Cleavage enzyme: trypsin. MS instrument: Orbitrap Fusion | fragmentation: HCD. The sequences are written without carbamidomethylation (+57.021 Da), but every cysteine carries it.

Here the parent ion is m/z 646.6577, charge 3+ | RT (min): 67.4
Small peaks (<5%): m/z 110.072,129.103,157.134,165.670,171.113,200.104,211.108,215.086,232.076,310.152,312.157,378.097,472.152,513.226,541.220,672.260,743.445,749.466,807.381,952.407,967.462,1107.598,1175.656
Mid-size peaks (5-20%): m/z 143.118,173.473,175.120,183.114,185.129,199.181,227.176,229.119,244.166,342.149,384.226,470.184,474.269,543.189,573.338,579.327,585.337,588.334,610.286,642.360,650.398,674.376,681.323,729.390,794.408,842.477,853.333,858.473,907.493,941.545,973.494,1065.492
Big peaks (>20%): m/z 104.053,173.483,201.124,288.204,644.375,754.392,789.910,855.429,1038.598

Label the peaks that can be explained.
104.053 -> imm. M, 110.072 -> imm. H, 157.134 -> internal AI-CO, 175.120 -> y1, 185.129 -> internal AI, 201.124 -> a2, 211.108 -> b2-H2O, 229.119 -> b2, 232.076 -> internal AC, 310.152 -> internal ATH, 342.149 -> b3-H2O, 470.184 -> internal CATH, 579.327 -> y11-H2O^2+, 585.337 -> y5, 588.334 -> y11^2+, 642.360 -> y6, 674.376 -> y13^2+, 729.390 -> y7, 754.392 -> y14^2+, 789.910 -> y15^2+, 842.477 -> y8, 855.429 -> y16^2+, 941.545 -> y9, 1038.598 -> y10, 1175.656 -> y11

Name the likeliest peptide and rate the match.
EVMACATHPVLSGPAIER
Posterior probability: 99%

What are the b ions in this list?
b2.

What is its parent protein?
Ribose-phosphate pyrophosphokinase (prsA, Q72BQ9), residues 241 to 258.

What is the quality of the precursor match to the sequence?
We calculate m/z 646.6572, so the error is +0.7 ppm.

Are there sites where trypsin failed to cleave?
No, none.